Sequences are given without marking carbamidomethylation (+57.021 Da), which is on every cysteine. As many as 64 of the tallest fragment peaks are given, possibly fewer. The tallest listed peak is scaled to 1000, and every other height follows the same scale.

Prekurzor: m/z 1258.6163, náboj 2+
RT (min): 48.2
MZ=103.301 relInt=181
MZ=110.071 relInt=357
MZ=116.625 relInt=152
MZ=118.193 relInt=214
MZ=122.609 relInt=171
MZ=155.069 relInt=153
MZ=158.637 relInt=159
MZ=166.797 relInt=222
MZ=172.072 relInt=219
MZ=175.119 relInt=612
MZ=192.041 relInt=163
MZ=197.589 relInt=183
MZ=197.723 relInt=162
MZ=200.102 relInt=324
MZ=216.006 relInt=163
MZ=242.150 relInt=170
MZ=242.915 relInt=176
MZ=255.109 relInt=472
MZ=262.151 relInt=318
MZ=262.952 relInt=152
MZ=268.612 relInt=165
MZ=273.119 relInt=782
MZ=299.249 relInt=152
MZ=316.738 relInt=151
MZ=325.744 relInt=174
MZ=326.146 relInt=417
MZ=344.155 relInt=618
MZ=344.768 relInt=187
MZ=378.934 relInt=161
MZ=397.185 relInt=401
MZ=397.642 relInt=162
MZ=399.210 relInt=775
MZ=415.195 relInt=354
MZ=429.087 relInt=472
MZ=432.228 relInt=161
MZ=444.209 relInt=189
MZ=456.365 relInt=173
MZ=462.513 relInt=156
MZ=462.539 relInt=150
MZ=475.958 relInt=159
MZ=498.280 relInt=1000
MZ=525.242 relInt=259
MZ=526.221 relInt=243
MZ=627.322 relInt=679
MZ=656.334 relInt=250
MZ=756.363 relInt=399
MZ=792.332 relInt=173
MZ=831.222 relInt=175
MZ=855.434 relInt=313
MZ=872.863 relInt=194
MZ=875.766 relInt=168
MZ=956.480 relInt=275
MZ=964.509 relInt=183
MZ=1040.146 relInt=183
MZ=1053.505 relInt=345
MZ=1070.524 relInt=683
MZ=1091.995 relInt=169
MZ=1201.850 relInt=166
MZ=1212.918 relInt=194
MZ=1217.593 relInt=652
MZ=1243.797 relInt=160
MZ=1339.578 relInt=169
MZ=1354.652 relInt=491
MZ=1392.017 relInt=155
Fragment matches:
175.119  y1 +R
262.151  y2 +S
399.210  y3 +H
498.280  y4 +V
627.322  y5 +E
756.363  y6 +E
855.434  y7 +V
956.480  y8 +T
1070.524  y9 +N
1217.593  y10 +F
1354.652  y11 +H
172.072  b2 +GN
273.119  b3 +T
344.155  b4 +A
415.195  b5 +A
656.334  b7 +QL
1053.505  y9-NH3
255.109  b3-H2O
326.146  b4-H2O
397.185  b5-H2O
525.242  b6-H2O
526.221  b6-NH3
200.102  AQ internal
242.150  QL internal
444.209  NTVE internal
110.071  H immonium
Sequence: GNTAAQLSK(carb)TFHFNTVEEVHSR (prob. 99%)
Chemical formula: C108H166N34O36
Theoretical neutral mass: 2515.2204 Da
Precursor error: -0.9 ppm
Matched intensity: 63%
Cleavages seen: 16 of 21
Protein: Leukocyte elastase inhibitor (SERPINB1, P30740)
Location: 48-69
Species: Homo sapiens
Observed mass: 2515.218 Da

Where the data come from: The sample was prepared from Homo sapiens. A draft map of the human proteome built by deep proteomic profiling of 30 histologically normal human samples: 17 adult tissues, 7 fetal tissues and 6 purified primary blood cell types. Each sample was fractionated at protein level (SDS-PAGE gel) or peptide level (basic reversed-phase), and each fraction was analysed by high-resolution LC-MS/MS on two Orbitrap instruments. Sample details: clinical group: histologically normal; time: adult; material: monocytes; extract: SDS-PAGE gel protein fractionation; method: gel fractionation, LTQ Orbitrap Velos; fraction: 19. Proteolysis was carried out with trypsin. Fragmentation method: HCD.